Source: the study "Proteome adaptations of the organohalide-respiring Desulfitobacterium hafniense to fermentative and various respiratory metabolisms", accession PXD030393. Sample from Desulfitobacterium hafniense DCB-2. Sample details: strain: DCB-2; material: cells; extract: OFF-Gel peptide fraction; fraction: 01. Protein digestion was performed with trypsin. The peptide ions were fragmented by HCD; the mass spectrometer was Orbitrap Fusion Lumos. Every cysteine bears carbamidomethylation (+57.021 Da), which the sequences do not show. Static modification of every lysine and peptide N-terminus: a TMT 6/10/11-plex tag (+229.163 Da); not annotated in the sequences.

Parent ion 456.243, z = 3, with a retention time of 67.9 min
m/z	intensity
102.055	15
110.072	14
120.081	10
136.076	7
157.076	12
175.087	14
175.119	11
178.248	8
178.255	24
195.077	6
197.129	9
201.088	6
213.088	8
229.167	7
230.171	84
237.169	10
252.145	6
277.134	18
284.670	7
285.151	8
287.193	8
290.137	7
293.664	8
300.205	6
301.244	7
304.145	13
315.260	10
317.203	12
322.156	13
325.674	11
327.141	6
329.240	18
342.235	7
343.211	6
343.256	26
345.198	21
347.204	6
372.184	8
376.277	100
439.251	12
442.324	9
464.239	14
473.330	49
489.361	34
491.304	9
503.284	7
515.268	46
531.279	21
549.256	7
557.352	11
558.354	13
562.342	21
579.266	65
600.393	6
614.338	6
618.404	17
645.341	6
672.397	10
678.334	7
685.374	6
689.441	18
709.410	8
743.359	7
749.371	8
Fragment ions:
y1+ +K 376.277
y2+ +P 473.330
y2++ 237.169
b1+ +D 345.198
b2+ +W 531.279
b4-CH4SO+ 743.359
a1+ 317.203
a2+ 503.284
immonium E 102.055
tag ion 230.171
Best candidate: DWM(ox)ESPK
Posterior probability: 95%
Modified residues: oxidation on M3 | Matched intensity: 33% | Cleavages seen: 4 of 6 | Protein: Precorrin-6x reductase (Dhaf_1301, B8G239) | Location: 141-147 | Order taken from the database: M3-S5